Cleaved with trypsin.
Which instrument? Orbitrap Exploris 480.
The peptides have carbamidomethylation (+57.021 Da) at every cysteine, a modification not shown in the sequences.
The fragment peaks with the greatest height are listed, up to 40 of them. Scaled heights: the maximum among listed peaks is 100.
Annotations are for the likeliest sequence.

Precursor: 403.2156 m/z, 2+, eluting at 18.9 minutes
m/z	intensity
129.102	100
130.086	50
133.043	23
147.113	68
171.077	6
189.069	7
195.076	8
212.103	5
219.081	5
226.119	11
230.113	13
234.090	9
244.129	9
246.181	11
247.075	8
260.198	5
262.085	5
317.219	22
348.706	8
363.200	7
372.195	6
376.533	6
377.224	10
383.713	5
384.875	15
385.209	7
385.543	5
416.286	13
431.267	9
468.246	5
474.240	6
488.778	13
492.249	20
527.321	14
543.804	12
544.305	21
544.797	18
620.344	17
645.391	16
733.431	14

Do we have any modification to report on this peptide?
No modifications to list.

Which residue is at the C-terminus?
Lysine (K).

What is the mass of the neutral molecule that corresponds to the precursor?
With 1.00728 as the proton mass, (m/z − 1.00728) × 2 = 804.417 Da.

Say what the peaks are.
- 129.10: y1-H2O
- 130.09: y1-NH3
- 133.04: a1
- 147.11: y1
- 234.09: a2
- 260.20: y2
- 262.09: b2
- 317.22: y3
- 416.29: y4
- 527.32: y5-NH3
- 645.39: y6

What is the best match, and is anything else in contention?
{"CTQVGLK": 0.99}

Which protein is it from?
Complement component C8 beta chain (A0A8P4GIN7), residues 760 to 766 (shared; other genes: 3).

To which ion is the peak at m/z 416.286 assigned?
Peak m/z 416.286 -> y4: the last 4 residues (VGLK), charge 1+.